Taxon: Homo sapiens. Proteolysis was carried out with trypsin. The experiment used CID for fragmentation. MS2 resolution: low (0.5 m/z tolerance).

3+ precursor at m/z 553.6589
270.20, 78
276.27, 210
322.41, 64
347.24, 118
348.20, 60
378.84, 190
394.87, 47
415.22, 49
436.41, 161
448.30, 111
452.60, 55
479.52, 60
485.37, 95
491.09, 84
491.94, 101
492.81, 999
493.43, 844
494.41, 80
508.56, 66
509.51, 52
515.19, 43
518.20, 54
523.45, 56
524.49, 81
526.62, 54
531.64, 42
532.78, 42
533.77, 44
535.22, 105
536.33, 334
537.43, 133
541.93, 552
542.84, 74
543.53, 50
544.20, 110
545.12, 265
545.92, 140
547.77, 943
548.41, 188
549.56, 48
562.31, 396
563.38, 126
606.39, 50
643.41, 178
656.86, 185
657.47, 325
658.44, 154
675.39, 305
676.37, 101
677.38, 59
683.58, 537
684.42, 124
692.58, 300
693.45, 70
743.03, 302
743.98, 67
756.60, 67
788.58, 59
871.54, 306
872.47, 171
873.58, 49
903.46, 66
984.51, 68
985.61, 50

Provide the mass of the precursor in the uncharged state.
Mass (neutral) 1657.955 Da, computed as (m/z − 1.00728) × 3.

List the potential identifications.
[+229.1629]-SLAAALDILNTATR
Match probability: 0.99

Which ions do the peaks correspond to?
276.27 (y(2)) | 347.24 (y(3)) | 378.84 (b(6)++) | 394.87 (y(7)++) | 436.41 (b(7)++) | 448.30 (y(4)) | 492.81 (b(8)++) | 547.77 (p-H2O+++) | 562.31 (y(5)) | 563.38 (y(5) isotope) | 643.41 (b(5)) | 656.86 (b(11)++) | 675.39 (y(6)) | 676.37 (y(6) isotope) | 683.58 (b(12)-H2O++) | 692.58 (b(12)++) | 743.03 (b(13)++) | 756.60 (b(6)) | 788.58 (y(7)) | 871.54 (b(7)) | 872.47 (b(7) isotope) | 903.46 (y(8)) | 984.51 (b(8)) | 985.61 (b(8) isotope)

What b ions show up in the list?
b5, b6, b7, b8, b11, b12 and b13.

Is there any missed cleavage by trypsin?
Missed sites: 0.